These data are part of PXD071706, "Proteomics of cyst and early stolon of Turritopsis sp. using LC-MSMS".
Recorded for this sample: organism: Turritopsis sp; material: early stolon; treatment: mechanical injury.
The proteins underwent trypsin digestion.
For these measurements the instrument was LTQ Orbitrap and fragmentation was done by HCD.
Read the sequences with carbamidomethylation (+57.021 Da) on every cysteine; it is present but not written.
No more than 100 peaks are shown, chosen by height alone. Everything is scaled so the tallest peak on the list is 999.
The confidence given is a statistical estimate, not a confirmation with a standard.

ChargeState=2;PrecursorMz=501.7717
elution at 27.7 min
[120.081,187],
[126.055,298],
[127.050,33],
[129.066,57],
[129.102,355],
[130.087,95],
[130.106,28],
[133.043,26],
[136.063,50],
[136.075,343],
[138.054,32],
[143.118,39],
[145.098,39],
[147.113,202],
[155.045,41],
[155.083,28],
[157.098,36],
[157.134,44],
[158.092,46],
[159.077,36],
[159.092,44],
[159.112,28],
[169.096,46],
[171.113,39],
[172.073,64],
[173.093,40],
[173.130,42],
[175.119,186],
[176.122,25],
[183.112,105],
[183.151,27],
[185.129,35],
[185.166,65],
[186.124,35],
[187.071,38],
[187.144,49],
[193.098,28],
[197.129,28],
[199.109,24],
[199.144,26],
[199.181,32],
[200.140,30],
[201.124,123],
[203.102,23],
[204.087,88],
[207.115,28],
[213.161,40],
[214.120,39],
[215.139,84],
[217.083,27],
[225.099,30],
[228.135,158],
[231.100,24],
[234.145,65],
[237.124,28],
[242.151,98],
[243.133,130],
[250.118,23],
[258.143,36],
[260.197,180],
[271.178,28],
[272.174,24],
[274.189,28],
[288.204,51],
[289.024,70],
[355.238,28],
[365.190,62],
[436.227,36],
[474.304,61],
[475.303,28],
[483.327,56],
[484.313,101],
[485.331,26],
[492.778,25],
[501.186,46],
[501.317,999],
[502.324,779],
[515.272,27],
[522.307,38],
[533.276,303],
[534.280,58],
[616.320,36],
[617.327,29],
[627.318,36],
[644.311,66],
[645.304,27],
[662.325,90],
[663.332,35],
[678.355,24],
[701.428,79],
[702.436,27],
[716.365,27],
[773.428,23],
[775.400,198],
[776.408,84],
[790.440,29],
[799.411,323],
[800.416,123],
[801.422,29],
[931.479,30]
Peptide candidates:
* AGVLEPAMSK 80%
* AGVIEPAMSK 20%
Observed mass: 1001.529 Da
Annotation (best match): 129.07 = b2, 129.10 = y1-18, 130.09 = y1-17, 130.11 = y1-18 isotope, 147.11 = y1, 200.14 = a3, 228.14 = b3, 234.15 = y2, 365.19 = y3, 436.23 = y4, 515.27 = y5-18, 533.28 = y5, 534.28 = y5 isotope, 644.31 = y6-18, 662.33 = y6, 663.33 = y6 isotope, 775.40 = y7, 776.41 = y7 isotope, 931.48 = y9